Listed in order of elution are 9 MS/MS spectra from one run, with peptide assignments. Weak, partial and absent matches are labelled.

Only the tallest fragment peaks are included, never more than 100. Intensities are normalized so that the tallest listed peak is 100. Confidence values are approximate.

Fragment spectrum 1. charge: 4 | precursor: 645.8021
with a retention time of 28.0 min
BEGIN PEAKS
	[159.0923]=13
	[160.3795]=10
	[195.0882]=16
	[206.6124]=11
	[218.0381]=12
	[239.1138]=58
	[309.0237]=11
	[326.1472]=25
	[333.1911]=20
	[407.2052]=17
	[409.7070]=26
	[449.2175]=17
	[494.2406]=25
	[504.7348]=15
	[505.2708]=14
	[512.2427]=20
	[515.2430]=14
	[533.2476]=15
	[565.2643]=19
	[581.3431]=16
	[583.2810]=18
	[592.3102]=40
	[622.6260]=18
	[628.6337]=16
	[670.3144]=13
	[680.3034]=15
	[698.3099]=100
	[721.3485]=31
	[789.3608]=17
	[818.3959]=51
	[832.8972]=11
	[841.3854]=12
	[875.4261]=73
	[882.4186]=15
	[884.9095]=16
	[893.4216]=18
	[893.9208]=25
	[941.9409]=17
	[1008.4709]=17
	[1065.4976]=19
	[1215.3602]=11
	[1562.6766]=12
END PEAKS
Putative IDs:
- THSVSADPSC(+57.02)R(+14.02)PGPGGQGPESATWK (confidence 80%)
- another sequence or form (confidence 20%)
Peak annotations: 159.09 = imm W; 239.11 = b2; 326.15 = b3; 333.19 = y2; 407.21 = b4-H2O; 409.71 = y7(2+); 494.24 = b5-H2O; 505.27 = y4; 512.24 = b5; 515.24 = internal PSC(+57.02)R(+14.02); 565.26 = b6-H2O; 583.28 = b6; 592.31 = y5; 670.31 = a7; 680.30 = b7-H2O; 698.31 = b7; 721.35 = y6; 789.36 = b16(2+); 818.40 = y7; 841.39 = y16-NH3(2+); 875.43 = y8; 884.91 = y17-NH3(2+); 893.42 = y17(2+); 893.92 = y17(2+) iso1; 941.94 = y18(2+)

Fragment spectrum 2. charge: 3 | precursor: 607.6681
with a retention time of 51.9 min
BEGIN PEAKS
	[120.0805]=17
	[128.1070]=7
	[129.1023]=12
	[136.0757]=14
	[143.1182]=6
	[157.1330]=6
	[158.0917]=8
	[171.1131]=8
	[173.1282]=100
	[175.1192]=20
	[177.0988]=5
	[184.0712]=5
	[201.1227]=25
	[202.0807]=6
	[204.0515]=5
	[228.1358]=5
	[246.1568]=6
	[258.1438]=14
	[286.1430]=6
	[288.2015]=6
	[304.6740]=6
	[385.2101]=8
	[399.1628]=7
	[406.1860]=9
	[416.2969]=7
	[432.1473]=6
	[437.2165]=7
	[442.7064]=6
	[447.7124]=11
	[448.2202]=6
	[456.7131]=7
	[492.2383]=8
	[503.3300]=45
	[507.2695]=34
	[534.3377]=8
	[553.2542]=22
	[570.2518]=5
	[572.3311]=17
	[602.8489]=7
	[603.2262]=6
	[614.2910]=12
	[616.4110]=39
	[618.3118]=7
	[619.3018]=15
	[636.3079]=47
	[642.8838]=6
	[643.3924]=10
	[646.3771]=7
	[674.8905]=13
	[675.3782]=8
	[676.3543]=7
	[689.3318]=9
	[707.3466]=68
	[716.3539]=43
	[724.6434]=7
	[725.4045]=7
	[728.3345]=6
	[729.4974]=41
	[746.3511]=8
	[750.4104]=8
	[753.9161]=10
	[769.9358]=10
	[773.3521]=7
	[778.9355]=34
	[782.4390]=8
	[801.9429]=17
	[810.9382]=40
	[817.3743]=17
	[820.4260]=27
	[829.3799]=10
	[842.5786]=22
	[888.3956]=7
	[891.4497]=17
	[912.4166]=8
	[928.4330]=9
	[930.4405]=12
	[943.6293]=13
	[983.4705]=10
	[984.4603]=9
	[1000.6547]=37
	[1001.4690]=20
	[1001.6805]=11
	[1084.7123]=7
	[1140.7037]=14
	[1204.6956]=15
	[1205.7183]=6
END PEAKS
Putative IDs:
- SLGGGTGSGM(+15.99)GTLLISKIR (confidence 99%)
Mods: oxidation on M10; Monoisotopic mass: 1819.9826 Da; Precursor error: -0.1 ppm
Peak annotations: 158.09 = y1-NH3; 173.13 = a2; 175.12 = y1; 184.07 = internal GSG-H2O; 201.12 = b2; 202.08 = internal GSG; 228.14 = internal LGG; 258.14 = b3; 288.20 = y2; 416.30 = y3; 503.33 = y4; 602.85 = y11(2+); 616.41 = y5; 642.88 = y13-CH4SO(2+); 646.38 = y12(2+); 674.89 = y13(2+); 725.40 = y14(2+); 729.50 = y6; 753.92 = y15(2+); 778.94 = y17-CH4SO(2+); 782.44 = y16(2+); 801.94 = y17-H2O(2+); 810.94 = y17(2+); 842.58 = y7; 943.63 = y8; 1000.65 = y9; 1140.70 = y11-CH4SO; 1204.70 = y11

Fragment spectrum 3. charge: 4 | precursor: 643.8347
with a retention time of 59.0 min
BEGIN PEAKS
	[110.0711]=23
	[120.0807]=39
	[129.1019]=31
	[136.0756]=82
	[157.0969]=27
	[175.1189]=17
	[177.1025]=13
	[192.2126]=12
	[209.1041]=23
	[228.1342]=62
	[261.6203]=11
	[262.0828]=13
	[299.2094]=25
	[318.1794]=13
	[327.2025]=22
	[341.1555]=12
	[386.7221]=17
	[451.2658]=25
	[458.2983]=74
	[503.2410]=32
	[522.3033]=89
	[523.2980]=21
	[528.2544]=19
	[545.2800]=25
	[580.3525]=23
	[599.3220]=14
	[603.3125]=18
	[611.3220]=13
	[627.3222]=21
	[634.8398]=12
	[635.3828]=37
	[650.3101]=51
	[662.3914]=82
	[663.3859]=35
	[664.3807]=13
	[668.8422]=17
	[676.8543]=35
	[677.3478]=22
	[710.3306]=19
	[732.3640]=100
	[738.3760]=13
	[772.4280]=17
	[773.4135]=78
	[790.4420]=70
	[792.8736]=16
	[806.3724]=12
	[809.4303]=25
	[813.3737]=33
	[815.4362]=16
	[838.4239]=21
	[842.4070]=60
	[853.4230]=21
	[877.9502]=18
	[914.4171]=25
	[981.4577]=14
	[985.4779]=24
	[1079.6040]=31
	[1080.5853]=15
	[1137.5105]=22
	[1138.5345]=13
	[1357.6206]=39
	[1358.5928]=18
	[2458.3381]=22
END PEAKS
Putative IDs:
- VGAVN(+0.98)ADKHQSLGGQYGVQGFPTIK (confidence 60%)
- VGAVNADKHQSLGGQ(+0.98)YGVQGFPTIK (confidence 15%)
- VGAVNADKHQ(+0.98)SLGGQYGVQGFPTIK (confidence 10%)
Source protein: Protein disulfide-isomerase A6 (Pdia6, Q63081)
Peak annotations for the leading candidate: 110.07 = imm H; 120.08 = imm F; 129.10 = a2; 136.08 = imm Y; 157.10 = b2; 228.13 = b3; 299.21 = a4; 327.20 = b4; 386.72 = y7-H2O(2+); 458.30 = y4; 662.39 = y6; 732.36 = b15(2+); 738.38 = b8-H2O; 772.43 = y7-H2O; 773.41 = y7-NH3; 790.44 = y7; 842.41 = b17(2+)

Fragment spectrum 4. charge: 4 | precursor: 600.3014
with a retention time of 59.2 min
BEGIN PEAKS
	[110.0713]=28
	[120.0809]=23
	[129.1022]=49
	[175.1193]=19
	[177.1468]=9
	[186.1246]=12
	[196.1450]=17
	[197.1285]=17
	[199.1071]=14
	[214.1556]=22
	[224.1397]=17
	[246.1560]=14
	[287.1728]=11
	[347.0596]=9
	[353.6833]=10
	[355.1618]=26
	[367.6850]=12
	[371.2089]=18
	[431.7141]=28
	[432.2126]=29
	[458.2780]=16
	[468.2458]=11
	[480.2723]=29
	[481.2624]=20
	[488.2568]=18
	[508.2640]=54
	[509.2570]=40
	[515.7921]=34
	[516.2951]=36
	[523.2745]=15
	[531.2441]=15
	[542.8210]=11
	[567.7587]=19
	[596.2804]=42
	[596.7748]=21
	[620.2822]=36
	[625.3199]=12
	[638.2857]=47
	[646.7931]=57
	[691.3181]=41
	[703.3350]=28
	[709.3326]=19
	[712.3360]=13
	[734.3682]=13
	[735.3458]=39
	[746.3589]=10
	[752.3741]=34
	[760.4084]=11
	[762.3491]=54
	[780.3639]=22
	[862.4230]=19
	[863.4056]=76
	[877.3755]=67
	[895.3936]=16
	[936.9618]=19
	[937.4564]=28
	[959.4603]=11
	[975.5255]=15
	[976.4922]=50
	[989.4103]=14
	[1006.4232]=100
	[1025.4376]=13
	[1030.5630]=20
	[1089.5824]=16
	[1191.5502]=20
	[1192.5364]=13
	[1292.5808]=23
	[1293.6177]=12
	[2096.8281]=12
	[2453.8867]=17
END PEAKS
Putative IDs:
- QLFHPEQLITGKEDAAN(-17.03)NYAR (confidence 35%)
- QLFHPEQLITGKEDAANN(-17.03)YAR (confidence 35%)
- another sequence or form (confidence 30%)
Peak annotations for the leading candidate: 110.07 = imm H; 120.08 = imm F; 175.12 = y1; 186.12 = internal GK; 214.16 = a2; 224.14 = b2-H2O; 246.16 = y2; 287.17 = internal TGK; 355.16 = internal PEQ; 367.69 = b6-H2O(2+); 371.21 = b3-H2O; 431.71 = b7-H2O(2+); 432.21 = b7-NH3(2+); 468.25 = internal PEQL; 488.26 = b8-H2O(2+); 508.26 = b4-H2O; 509.26 = b4-NH3; 567.76 = y10(2+); 596.28 = y11(2+); 620.28 = y5; 638.29 = y12-NH3(2+); 646.79 = y12(2+); 691.32 = y6; 703.34 = y13(2+); 734.37 = b6-H2O; 735.35 = b6-NH3; 752.37 = b6; 762.35 = y7; 862.42 = b7-H2O; 863.41 = b7-NH3; 877.38 = y8; 936.96 = y17(2+); 937.46 = y17(2+) iso1; 976.49 = b8-NH3; 989.41 = y9-NH3; 1006.42 = y9; 1089.58 = b9-NH3; 1191.55 = y11; 1292.58 = y12

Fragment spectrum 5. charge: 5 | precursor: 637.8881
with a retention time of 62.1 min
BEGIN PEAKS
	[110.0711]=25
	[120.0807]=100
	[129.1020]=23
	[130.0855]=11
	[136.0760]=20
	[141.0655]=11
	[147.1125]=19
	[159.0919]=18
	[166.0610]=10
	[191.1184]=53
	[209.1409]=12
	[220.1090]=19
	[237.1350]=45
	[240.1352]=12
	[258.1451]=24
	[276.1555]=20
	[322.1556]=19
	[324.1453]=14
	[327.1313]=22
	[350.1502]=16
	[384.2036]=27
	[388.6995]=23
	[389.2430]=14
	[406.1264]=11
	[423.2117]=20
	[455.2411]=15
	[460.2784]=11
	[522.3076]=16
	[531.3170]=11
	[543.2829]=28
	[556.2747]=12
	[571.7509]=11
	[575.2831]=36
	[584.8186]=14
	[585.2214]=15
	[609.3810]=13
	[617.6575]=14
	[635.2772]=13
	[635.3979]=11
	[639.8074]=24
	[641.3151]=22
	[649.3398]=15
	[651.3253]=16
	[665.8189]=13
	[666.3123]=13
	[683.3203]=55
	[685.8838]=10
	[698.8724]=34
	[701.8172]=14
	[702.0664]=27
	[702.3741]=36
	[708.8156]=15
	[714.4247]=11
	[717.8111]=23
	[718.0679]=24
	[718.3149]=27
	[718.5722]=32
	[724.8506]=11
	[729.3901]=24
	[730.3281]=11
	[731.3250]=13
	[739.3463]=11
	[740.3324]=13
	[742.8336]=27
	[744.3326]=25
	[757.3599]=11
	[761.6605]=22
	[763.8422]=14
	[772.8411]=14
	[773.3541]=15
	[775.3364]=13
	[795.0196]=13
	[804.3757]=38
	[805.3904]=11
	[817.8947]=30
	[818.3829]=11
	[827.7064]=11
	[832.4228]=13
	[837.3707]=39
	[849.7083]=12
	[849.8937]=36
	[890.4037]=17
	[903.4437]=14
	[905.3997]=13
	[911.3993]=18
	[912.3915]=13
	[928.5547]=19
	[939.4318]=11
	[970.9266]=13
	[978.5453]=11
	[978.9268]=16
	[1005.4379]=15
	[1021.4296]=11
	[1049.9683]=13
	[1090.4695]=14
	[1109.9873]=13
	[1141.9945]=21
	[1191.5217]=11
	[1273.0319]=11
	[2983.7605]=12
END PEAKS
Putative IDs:
- AFVHWYVGEGM(+15.99)EEGEFSEAREDT(-18.01)AALEK (confidence 45%)
- AFVHWYVGEGM(+15.99)EEGEFSEARED(-18.01)TAALEK (confidence 25%)
- AFVHWYVGEGM(+15.99)EEGEFSEARE(-18.01)DTAALEK (confidence 10%)
- another sequence or form (confidence 20%)
Source protein: Tubulin alpha chain (ENSRNOG00000070725, A0A8I6AF82)
Peak annotations for the leading candidate: 110.07 = imm H; 120.08 = imm F; 129.10 = y1-H2O; 130.09 = y1-NH3; 136.08 = imm Y; 147.11 = y1; 159.09 = imm W; 191.12 = a2; 258.15 = y2-H2O; 276.16 = y2; 384.20 = internal FVH; 389.24 = y3; 406.13 = internal M(+15.99)EE; 423.21 = internal VHW; 455.24 = b4; 460.28 = y4; 531.32 = y5; 543.28 = y10(2+); 641.32 = b5; 651.33 = y12(2+); 724.85 = y13(2+); 729.39 = y7; 761.66 = y21(3+); 804.38 = b6; 817.89 = y15(2+); 903.44 = b7; 1109.99 = y21-CH4SO(2+); 1141.99 = y21(2+); 1191.52 = y22(2+); 1273.03 = y23(2+)

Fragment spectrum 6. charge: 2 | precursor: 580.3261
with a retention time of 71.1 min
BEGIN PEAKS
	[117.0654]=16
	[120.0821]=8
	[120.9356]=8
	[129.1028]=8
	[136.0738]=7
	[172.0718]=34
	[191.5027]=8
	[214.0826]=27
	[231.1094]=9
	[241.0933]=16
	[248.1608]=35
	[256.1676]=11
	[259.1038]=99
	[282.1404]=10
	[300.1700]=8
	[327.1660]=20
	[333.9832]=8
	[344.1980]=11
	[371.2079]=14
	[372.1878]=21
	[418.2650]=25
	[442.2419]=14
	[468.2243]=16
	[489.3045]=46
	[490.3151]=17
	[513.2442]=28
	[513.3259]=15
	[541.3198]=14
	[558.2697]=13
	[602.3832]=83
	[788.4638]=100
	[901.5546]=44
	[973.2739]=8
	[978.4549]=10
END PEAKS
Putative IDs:
- (+57.02)-SNIWLAAVTK (confidence 70%)
- another sequence or form (confidence 30%)
Peak annotations: 117.07 = a1; 129.10 = y1-H2O; 231.11 = a2; 241.09 = b2-H2O; 248.16 = y2; 256.17 = internal LAA; 259.10 = b2; 300.17 = internal IW; 344.20 = a3; 371.21 = internal WLA; 372.19 = b3; 418.27 = y4; 442.24 = internal WLAA; 489.30 = y5; 558.27 = b4; 602.38 = y6; 788.46 = y7; 901.55 = y8

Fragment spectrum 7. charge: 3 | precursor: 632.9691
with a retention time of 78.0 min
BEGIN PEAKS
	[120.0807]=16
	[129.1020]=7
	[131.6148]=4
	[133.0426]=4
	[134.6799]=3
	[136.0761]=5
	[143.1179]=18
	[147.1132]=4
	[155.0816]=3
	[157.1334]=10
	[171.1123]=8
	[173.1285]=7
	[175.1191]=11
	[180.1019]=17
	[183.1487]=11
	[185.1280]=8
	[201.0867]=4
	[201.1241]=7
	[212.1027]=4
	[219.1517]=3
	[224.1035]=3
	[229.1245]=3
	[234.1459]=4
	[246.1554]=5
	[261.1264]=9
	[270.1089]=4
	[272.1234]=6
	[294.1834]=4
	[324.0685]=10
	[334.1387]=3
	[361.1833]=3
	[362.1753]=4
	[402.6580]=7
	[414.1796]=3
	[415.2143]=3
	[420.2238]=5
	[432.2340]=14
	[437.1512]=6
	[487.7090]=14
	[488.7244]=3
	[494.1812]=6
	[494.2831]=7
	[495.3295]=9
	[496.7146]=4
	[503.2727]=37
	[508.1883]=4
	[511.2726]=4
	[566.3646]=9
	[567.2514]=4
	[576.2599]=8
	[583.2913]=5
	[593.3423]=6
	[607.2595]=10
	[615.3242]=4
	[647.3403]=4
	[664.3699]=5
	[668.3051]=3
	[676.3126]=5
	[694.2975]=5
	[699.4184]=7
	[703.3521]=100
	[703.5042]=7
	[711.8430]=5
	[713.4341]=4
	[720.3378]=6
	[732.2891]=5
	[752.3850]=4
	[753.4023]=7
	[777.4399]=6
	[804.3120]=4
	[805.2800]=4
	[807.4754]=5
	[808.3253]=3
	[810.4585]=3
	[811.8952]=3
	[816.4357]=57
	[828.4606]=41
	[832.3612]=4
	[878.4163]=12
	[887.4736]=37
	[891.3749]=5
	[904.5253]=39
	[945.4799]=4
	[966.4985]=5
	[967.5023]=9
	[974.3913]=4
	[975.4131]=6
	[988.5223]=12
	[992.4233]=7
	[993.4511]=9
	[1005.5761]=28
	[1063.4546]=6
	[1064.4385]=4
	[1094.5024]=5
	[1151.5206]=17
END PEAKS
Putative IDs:
- AVC(+57.02)M(+31.99)LSNTTAIAEAWAR (confidence 90%)
Mods: carbamidomethylation on C3 and dioxidation on M4; Monoisotopic mass: 1895.8870 Da; Precursor error: -0.8 ppm
Peak annotations: 133.04 = imm C(cam); 143.12 = a2; 171.11 = b2; 175.12 = y1; 246.16 = y2; 272.12 = internal AEA; 415.21 = y3-NH3; 432.23 = y3; 437.15 = internal C(+57.02)M(+31.99)L; 494.18 = b4; 503.27 = y4; 607.26 = b5; 694.30 = b6; 703.35 = y6; 808.33 = b7; 816.44 = y7; 887.47 = y8; 891.37 = b8-H2O; 988.52 = y9; 992.42 = b9-H2O; 1063.45 = b10-H2O; 1064.44 = b10-NH3

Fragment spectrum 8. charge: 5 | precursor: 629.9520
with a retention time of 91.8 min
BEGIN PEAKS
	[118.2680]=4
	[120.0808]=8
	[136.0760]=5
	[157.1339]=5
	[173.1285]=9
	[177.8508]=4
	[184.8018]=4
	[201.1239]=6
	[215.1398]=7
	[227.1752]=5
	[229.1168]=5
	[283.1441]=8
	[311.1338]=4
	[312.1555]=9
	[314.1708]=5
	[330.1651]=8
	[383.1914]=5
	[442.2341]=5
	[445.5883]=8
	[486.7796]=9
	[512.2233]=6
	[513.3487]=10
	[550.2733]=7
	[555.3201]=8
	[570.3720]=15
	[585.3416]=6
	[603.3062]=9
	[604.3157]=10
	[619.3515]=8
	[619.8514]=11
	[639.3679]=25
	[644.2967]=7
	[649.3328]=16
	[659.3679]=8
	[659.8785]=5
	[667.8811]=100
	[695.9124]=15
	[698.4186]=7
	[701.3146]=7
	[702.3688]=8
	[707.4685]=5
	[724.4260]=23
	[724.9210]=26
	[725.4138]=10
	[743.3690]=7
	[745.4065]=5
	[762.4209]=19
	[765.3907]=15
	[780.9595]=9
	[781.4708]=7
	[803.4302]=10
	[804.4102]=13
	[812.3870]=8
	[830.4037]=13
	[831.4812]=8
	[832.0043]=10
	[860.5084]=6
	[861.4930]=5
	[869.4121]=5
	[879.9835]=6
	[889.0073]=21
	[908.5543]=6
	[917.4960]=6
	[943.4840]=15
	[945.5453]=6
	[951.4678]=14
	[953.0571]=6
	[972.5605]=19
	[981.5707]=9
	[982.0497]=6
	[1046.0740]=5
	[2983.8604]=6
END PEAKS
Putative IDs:
- KEGNASGVSLLEALDTILPPTRPTDK(+57.02)PLR (confidence 30%)
- KEGNASGVSLLEALDTILPPTRPTD(+57.02)KPLR (confidence 5%)
- another sequence or form (confidence 65%)
Peak annotations for the leading candidate: 312.16 = internal LDT-H2O; 314.17 = internal LEA; 330.17 = internal LDT; 445.59 = y11(3+); 570.37 = y4; 619.35 = y10(2+); 619.85 = y10(2+) iso1; 644.30 = b7; 659.37 = y11-NH3(2+); 667.88 = y11(2+); 724.43 = y12(2+); 724.92 = y12(2+) iso1; 743.37 = b8; 780.96 = y13(2+); 812.39 = b9-H2O; 830.40 = b9; 831.48 = y14(2+); 879.98 = y15-H2O(2+); 889.01 = y15(2+); 943.48 = b10; 945.55 = y16(2+); 972.56 = y17-NH3(2+)

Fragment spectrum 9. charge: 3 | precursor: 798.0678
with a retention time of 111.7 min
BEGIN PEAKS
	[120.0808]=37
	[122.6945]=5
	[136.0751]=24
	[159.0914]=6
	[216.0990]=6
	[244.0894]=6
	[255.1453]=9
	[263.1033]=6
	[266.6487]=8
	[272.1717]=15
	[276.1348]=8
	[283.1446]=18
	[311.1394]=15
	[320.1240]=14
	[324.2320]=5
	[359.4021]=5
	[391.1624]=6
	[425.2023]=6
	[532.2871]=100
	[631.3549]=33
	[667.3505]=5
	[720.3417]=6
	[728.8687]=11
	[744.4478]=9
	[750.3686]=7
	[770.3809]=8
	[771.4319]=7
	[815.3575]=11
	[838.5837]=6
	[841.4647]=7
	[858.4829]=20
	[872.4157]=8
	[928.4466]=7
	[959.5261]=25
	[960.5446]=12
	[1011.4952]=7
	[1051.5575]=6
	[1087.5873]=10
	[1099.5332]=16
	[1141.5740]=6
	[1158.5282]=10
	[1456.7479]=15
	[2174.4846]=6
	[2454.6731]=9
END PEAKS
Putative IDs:
- FDGALN(-17.03)VDLTEFQTNLVPYPR (confidence 70%)
- another sequence or form (confidence 30%)
Peak annotations: 120.08 = imm F; 136.08 = imm Y; 216.10 = internal TN; 255.15 = y2-NH3; 263.10 = b2; 266.65 = y4(2+); 272.17 = y2; 276.13 = internal FQ; 320.12 = b3; 391.16 = b4; 425.20 = internal LN(-17.03)VD; 532.29 = y4; 631.35 = y5; 744.45 = y6; 815.36 = b8; 841.46 = y7-NH3; 858.48 = y7; 928.45 = b9; 959.53 = y8; 1087.59 = y9; 1158.53 = b11

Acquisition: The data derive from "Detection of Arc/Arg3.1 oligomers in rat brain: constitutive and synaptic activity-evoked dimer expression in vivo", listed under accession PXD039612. Sample source (organism): Rattus norvegicus. The study asks whether Arc/Arg3.1 forms oligomers in mammalian brain, using in situ crosslinking, Arc immunoprecipitation and SDS-PAGE. Gel bands matching Arc monomer, dimer or oligomer sizes were excised and analysed by LC-MS/MS to confirm Arc in them. Dentate gyrus tissue after LTP induction in rats was compared with contralateral control tissue by immunoblotting. Proteolysis: trypsin. For these measurements the instrument was Orbitrap Exploris 480 and fragmentation was done by HCD.